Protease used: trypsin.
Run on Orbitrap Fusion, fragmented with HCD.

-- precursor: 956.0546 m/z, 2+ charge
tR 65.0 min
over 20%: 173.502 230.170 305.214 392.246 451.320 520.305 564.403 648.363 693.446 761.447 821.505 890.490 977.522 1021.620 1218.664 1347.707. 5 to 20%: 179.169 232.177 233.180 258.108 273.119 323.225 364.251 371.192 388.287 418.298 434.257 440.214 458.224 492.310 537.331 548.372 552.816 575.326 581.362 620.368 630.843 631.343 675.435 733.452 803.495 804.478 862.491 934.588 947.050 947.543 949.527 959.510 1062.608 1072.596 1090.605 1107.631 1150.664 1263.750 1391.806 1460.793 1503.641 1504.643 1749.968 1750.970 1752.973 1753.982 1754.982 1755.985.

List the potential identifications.
(tmtpro)-SQQLESLQEIK(tmtpro)
Conf.: 99%

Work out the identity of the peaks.
y1 451.320
y2 564.403
y3 693.446
y4 821.505
y5 934.588
y6 1021.620
y7 1150.664
y8 1263.750
y9 1391.806
b1 392.246
b2 520.305
b3 648.363
b4 761.447
b5 890.490
b6 977.522
b7 1090.605
b8 1218.664
b9 1347.707
b10 1460.793
y3-H2O 675.435
y4-H2O 803.495
y4-NH3 804.478
b6-H2O 959.510
b7-H2O 1072.596
a1 364.251
a2 492.310
a3 620.368
a4 733.452
a5 862.491
a6 949.527
a7 1062.608
precursor-H2O++ 947.050
precursor-NH3++ 947.543
QE internal 258.108
QLE internal 371.192
QLES internal 458.224
whole tag 305.214

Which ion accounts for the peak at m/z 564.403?
Ion: y2. m/z: 564.403. Corresponds to the last 2 residues (IK), charge 1+.

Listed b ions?
b1, b2, b3, b4, b5, b6, b7, b8, b9 and b10.